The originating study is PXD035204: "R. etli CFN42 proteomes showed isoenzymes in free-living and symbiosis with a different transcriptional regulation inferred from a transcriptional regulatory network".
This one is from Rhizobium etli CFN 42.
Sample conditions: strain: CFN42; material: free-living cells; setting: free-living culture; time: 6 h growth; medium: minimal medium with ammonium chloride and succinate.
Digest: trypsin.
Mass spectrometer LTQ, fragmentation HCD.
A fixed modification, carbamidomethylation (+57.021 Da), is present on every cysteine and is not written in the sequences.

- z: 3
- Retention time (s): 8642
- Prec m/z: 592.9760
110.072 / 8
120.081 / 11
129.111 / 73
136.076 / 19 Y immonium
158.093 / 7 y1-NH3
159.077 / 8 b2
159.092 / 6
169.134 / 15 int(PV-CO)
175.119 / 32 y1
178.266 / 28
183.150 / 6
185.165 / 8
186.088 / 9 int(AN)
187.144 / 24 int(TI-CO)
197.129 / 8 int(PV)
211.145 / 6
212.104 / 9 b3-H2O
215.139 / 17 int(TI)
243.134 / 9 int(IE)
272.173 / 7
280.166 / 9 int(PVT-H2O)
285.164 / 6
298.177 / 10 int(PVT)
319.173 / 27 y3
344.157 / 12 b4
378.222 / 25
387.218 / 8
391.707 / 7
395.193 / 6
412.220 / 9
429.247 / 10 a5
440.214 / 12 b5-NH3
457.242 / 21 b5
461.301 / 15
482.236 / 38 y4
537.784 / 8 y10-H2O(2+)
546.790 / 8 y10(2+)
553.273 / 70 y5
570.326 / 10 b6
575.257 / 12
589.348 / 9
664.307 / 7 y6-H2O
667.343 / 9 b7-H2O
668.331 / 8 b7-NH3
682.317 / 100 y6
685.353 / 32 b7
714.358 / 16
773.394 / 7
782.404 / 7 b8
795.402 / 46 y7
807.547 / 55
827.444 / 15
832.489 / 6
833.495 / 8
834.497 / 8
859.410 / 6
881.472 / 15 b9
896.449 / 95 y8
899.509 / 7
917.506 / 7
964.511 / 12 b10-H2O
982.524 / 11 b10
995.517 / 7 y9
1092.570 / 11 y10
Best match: ASANILDPVTIEAYGSR 0.99
Modifications: none; Chemical formula: C77H125N21O27; Calculated monoisotopic mass: 1775.9054 Da; Error: +0.4 ppm; Intensity explained: 66%; Cleavages seen: 13 of 16; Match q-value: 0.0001; Species: Rhizobium etli; Observed mass: 1775.906 Da; Order taken from the database: A1-S2, A3-N4, G15-S16